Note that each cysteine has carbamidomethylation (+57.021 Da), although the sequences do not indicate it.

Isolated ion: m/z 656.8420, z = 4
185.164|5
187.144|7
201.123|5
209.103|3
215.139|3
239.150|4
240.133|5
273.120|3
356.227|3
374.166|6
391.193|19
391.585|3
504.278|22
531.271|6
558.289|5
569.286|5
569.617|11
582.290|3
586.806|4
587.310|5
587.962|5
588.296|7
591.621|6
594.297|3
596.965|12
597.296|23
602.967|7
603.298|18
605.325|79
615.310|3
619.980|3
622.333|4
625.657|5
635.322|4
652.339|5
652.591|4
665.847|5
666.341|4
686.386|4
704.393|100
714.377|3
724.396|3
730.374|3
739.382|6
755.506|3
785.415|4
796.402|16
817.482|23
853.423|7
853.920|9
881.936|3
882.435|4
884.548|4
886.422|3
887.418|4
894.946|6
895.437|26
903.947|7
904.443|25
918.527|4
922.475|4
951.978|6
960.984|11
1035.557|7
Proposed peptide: KQVSDGVAHIHASFNN(deam)TIVTITDR
Conf.: 85%
Alternatives: KQVSDGVAHIHASFN(deam)NTIVTITDR (10%)
Labelled peaks for the first candidate:
185.164|5 <unknown>
187.144|7 <TI-CO internal>
201.123|5 <VT internal>
209.103|3 <AH internal>
215.139|3 <TI internal>
239.150|4 <b(2)-H2O>
240.133|5 <b(2)-NH3>
273.120|3 <y(2)-NH3>
356.227|3 <b(3)>
374.166|6 <y(3)-NH3>
391.193|19 <y(3)>
391.585|3 <unknown>
504.278|22 <y(4)>
531.271|6 <b(15)+++>
558.289|5 <b(5)>
569.286|5 <unknown>
569.617|11 <b(16)+++>
582.290|3 <unknown>
586.806|4 <b(11)++>
587.310|5 <y(5)-H2O>
587.962|5 <unknown>
588.296|7 <y(5)-NH3>
591.621|6 <unknown>
594.297|3 <unknown>
596.965|12 <unknown>
597.296|23 <b(6)-H2O>
602.967|7 <unknown>
603.298|18 <b(17)+++>
605.325|79 <y(5)>
615.310|3 <b(6)>
619.980|3 <unknown>
622.333|4 <b(12)++>
625.657|5 <unknown>
635.322|4 <unknown>
652.339|5 <precursor-H2O++++>
652.591|4 <precursor-NH3++++>
665.847|5 <b(13)++>
666.341|4 <unknown>
686.386|4 <y(6)-H2O>
704.393|100 <y(6)>
714.377|3 <b(7)>
724.396|3 <unknown>
730.374|3 <b(14)-H2O++>
739.382|6 <b(14)++>
755.506|3 <unknown>
785.415|4 <b(8)>
796.402|16 <b(15)++>
817.482|23 <y(7)>
853.423|7 <unknown>
853.920|9 <b(16)++>
881.936|3 <unknown>
882.435|4 <unknown>
884.548|4 <unknown>
886.422|3 <unknown>
887.418|4 <unknown>
894.946|6 <unknown>
895.437|26 <b(17)-H2O++>
903.947|7 <unknown>
904.443|25 <b(17)++>
918.527|4 <y(8)>
922.475|4 <b(9)>
951.978|6 <b(18)-H2O++>
960.984|11 <b(18)++>
1035.557|7 <b(10)>

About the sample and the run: Sample conditions: method: data-dependent acquisition. The peptides come from proteins digested with trypsin. The spectra were recorded with HCD fragmentation.